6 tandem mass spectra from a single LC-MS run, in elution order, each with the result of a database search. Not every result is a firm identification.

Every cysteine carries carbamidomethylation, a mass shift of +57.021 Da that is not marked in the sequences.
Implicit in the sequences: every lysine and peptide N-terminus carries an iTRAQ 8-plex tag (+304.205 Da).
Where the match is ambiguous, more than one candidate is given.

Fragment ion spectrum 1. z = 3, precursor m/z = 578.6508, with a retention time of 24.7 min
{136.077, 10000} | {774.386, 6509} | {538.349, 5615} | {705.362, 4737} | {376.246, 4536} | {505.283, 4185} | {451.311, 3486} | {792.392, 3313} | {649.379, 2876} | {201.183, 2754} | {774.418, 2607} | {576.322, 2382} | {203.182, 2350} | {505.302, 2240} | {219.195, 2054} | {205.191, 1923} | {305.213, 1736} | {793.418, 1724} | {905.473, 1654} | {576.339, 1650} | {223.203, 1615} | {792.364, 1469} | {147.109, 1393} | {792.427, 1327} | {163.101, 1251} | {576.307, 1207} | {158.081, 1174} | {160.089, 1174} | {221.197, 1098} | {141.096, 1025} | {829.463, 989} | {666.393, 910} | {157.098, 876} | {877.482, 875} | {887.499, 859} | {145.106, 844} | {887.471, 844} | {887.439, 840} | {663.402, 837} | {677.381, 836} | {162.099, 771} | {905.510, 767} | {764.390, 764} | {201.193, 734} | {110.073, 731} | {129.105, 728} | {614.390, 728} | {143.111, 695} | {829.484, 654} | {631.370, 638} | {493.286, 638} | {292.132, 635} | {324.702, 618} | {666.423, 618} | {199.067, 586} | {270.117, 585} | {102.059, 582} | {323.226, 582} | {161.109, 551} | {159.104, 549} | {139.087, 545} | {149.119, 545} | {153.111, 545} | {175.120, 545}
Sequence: AEAESLYQSK
Confidence in the match: 99%
Matched intensity: 41%; Order not shown by the fragments: none
Assignments: [(774.386, "b5-H2O"), (538.349, "y2"), (705.362, "b4"), (376.246, "b1"), (505.283, "b2"), (451.311, "y1"), (792.392, "b5"), (649.379, "y3-NH3"), (576.322, "b3"), (905.473, "b6"), (829.463, "y4"), (666.393, "y3"), (877.482, "a6"), (887.471, "b6-H2O"), (324.702, "y3-H2O(2+)")]

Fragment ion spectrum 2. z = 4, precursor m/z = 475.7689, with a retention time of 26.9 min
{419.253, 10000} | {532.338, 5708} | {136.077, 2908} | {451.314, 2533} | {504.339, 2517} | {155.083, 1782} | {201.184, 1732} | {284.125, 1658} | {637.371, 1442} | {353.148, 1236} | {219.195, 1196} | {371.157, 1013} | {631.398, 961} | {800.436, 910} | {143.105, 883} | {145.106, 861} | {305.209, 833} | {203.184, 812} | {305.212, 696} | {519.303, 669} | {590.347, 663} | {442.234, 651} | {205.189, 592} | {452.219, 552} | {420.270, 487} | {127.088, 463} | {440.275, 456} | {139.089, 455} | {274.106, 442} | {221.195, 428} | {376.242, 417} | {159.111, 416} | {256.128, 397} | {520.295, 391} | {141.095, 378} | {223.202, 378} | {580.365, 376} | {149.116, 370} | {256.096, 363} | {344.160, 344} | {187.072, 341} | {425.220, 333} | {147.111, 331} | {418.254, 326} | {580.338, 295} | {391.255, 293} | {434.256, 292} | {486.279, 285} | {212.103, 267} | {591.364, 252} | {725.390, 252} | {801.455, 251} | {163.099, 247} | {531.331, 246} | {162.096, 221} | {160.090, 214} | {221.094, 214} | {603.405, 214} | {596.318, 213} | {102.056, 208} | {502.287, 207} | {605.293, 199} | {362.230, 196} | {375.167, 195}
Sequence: NLVPGESVYGEK
Confidence in the match: 99%
Matched intensity: 52%; Order not shown by the fragments: P4-V8
Assignments: [(419.253, "b1"), (532.338, "b2"), (136.077, "Y immonium"), (451.314, "y1"), (504.339, "a2"), (637.371, "y3"), (631.398, "b3"), (800.436, "y4"), (305.209, "tag ion"), (580.365, "y2"), (391.255, "a1"), (603.405, "a3")]

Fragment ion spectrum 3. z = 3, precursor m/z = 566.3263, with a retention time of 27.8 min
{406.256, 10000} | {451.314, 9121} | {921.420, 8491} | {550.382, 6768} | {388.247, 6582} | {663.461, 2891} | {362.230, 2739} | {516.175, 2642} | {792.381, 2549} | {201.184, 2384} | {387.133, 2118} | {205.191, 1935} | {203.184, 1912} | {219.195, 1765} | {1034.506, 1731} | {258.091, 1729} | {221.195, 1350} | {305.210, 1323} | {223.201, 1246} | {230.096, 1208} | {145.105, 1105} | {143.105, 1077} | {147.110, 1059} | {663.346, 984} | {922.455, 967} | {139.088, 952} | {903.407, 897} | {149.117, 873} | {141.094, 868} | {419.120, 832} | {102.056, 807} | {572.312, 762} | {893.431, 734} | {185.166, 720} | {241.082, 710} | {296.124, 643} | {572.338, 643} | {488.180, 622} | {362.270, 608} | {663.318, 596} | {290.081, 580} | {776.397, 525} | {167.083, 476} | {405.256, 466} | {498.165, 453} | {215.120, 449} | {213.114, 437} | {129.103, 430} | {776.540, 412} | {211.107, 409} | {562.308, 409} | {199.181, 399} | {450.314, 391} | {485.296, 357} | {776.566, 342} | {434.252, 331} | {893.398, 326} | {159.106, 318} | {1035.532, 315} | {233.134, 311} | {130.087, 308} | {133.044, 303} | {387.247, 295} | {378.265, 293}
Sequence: TPCEEILVK
Confidence in the match: 99%
Matched intensity: 54%; Order not shown by the fragments: P2-C3
Assignments: [(406.256, "b1"), (451.314, "y1"), (921.420, "b5"), (550.382, "y2"), (663.461, "y3"), (516.175, "internal-PCEE"), (792.381, "b4"), (387.133, "internal-PCE"), (1034.506, "b6"), (305.210, "tag ion"), (663.346, "b3"), (903.407, "b5-H2O"), (419.120, "internal-CEE"), (893.431, "a5"), (776.540, "y4"), (485.296, "b2-H2O"), (378.265, "a1")]

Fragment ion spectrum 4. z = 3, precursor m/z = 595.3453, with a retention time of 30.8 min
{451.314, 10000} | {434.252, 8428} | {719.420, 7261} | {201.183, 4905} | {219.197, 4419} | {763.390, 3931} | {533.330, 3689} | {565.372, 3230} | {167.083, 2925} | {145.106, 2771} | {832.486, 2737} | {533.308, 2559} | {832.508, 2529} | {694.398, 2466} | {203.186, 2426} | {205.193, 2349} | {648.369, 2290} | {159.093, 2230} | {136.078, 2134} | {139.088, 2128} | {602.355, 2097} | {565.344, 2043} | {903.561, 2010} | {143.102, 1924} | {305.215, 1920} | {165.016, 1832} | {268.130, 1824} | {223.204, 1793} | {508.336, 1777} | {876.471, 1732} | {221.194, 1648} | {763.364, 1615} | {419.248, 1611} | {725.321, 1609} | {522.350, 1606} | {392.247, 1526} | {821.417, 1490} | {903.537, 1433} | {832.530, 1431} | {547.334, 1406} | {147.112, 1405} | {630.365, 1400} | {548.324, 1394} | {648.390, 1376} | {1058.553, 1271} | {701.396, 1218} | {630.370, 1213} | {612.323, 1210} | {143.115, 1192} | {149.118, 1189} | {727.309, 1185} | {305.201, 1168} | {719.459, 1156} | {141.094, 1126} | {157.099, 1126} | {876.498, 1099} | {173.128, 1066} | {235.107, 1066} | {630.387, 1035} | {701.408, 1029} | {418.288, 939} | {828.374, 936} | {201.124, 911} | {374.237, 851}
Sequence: NQTDLLSLSGK
Confidence in the match: 60%
Assignments: [(451.314, "y1"), (763.390, "b4"), (648.369, "b3"), (508.336, "y2"), (876.471, "b5"), (419.248, "b1")]

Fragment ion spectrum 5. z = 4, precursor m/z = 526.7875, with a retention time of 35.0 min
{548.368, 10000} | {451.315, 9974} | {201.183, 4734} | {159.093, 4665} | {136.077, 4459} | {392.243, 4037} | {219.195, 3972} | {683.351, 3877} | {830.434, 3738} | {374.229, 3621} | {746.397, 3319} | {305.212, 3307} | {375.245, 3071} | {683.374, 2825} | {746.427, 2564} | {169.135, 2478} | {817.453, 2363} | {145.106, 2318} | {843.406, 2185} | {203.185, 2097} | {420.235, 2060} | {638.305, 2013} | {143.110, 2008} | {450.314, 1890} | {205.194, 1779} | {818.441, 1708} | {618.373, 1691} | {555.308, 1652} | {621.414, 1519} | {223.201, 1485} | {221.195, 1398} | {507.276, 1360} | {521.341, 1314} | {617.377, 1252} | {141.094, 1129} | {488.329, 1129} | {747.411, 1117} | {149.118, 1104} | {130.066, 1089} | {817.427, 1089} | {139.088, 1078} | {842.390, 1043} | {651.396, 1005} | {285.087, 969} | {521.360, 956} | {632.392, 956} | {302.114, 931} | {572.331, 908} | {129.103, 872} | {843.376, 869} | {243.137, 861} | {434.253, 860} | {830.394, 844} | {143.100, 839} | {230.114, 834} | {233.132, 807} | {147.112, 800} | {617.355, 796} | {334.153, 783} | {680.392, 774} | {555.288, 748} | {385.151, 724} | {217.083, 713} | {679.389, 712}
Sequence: SYQFWDTQPVPK
Confidence in the match: 98%
Matched intensity: 34%; Order not shown by the fragments: W5-V10
Assignments: [(548.368, "y2"), (451.315, "y1"), (159.093, "W immonium"), (136.077, "Y immonium"), (392.243, "b1"), (830.434, "b4"), (305.212, "tag ion"), (683.374, "b3"), (555.308, "b2")]

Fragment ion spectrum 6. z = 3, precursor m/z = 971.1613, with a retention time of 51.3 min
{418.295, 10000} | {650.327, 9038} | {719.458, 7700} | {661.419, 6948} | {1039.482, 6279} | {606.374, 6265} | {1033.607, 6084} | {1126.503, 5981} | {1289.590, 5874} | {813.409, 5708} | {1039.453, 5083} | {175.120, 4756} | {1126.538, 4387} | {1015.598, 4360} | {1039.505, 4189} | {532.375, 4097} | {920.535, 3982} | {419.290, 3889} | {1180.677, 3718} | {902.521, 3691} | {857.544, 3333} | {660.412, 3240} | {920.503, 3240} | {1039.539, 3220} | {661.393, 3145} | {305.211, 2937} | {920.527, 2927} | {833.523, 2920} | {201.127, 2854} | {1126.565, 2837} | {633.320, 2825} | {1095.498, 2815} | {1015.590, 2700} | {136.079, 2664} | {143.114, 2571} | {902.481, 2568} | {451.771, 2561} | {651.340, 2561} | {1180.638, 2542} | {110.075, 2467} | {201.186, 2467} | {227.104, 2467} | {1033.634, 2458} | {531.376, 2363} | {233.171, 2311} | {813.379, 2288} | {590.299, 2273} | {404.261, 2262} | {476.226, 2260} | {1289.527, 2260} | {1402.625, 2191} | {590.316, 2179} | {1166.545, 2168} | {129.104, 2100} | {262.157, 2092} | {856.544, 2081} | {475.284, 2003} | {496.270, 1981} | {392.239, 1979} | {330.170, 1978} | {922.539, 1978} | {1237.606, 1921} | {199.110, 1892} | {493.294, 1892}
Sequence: STLINSLFLTDLYSPEYPGPSHR
Confidence in the match: 90%
Matched intensity: 40%; Order not shown by the fragments: N5-S6, L9-L12, P15-E16, P18-G19, P20-H22
Assignments: [(650.327, "y6"), (719.458, "b4"), (606.374, "b3"), (1033.607, "b7"), (1289.590, "y11"), (813.409, "y7"), (175.120, "y1"), (1126.538, "y10"), (1015.598, "b7-H2O"), (1039.505, "y9"), (920.535, "b6"), (1180.677, "b8"), (902.521, "b6-H2O"), (305.211, "tag ion"), (633.320, "y6-NH3"), (136.079, "Y immonium"), (476.226, "internal-PGPSH"), (475.284, "b2-H2O"), (496.270, "y4"), (392.239, "b1"), (493.294, "b2")]

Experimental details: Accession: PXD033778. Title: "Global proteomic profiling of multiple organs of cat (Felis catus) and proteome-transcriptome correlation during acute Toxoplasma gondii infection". Sample species: Felis catus. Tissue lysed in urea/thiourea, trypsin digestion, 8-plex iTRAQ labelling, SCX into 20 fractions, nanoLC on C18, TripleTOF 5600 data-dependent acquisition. The sample: time: 7 days post-infection. Proteins were proteolysed with trypsin. The instrument used was TripleTOF 5600.